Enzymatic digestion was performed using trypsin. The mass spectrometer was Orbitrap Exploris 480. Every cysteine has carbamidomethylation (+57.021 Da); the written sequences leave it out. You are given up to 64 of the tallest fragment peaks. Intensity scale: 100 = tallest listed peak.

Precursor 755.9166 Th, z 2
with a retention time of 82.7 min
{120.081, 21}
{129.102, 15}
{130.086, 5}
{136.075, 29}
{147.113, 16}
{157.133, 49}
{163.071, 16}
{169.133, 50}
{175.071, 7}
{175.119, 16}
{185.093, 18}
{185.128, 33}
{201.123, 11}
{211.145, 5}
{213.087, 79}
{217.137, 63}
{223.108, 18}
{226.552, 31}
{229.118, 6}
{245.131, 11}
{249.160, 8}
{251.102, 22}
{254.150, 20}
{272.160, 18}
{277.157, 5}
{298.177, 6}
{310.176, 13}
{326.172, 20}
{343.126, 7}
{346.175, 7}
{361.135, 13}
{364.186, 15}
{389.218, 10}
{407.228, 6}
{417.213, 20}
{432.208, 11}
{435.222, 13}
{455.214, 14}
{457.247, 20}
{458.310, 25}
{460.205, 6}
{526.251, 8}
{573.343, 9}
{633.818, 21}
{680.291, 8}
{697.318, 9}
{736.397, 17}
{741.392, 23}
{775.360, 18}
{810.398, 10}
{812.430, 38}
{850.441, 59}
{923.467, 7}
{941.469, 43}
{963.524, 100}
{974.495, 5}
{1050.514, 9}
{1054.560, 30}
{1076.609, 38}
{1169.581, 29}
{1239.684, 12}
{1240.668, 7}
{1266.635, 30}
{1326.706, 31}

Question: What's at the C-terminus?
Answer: R = arginine.

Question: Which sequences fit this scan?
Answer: AISYIINYDAVIR
Estimated confidence: 0.99

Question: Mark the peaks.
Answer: {"y8": 963.52, "y7": 850.44, "a2": 157.13, "y9": 1076.61, "b2": 185.13, "y11": 1326.71, "Imm-Y": 136.08, "y4": 458.31, "b4-H2O": 417.21, "b3-H2O": 254.15, "b3": 272.16, "y6": 736.40, "y1": 175.12, "internal ISY": 364.19, "b4": 435.22, "internal ISY-H2O": 346.18, "a4": 407.23}

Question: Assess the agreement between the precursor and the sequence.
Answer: With a calculated m/z of 755.9168, the error comes to -0.3 ppm.

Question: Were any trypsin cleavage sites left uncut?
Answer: Missed sites: 0.

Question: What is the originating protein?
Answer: ABC-type dipeptide transport system, periplasmic component (Ferpe_2007, H9UEW1), residues 376 to 388.

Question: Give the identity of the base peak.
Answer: m/z 963.524 is due to y8, that is, the last 8 residues (INYDAVIR), charge 1+.